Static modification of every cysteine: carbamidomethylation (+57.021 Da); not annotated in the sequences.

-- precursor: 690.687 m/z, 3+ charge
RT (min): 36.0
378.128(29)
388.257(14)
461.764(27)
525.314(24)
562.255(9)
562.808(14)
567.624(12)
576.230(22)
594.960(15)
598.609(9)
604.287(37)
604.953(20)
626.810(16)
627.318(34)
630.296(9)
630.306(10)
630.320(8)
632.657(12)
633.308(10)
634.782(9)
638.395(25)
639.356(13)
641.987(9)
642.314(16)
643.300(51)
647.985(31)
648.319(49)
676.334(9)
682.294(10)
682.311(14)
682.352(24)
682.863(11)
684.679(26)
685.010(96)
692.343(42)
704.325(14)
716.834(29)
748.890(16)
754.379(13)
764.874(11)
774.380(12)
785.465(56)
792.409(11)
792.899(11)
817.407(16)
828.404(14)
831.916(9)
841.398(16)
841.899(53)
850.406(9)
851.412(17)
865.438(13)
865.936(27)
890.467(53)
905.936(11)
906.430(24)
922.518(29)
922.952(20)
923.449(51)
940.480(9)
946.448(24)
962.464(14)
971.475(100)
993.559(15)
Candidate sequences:
1. KPDFSEIEMAHFIHQIK (99%)
PTMs: none
Monoisotopic mass: 2069.0404 Da
Share of listed intensity explained: 58%
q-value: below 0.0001
Marked peaks: {"y3": 388.26, "y4": 525.31, "y5": 638.40, "y6": 785.47, "y7": 922.52, "y7^2": 461.76, "y8": 993.56, "y9^2": 562.81, "y10^2": 627.32, "y14^2": 865.44, "y15^2": 922.95, "y16^2": 971.48, "y16^3": 647.99, "b6": 704.33, "b7": 817.41, "b8": 946.45, "b11^2": 643.30, "b12^2": 716.83, "b14^2": 841.90, "b15^2": 905.94, "b16^2": 962.46, "b11-NH3^2": 634.78, "precursor-H2O^3": 684.68, "precursor-NH3^3": 685.01, "int(PDFSE)": 576.23, "y16^3 iso1": 648.32, "y14^2 iso1": 865.94}

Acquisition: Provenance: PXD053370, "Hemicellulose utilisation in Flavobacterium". Species of origin: Flavobacterium sp. F52. The sample: strain: DSM2064 (UW101); material: whole cells; medium: minimal A medium with xyloglucan. The proteins underwent trypsin digestion. MS instrument: Orbitrap Fusion.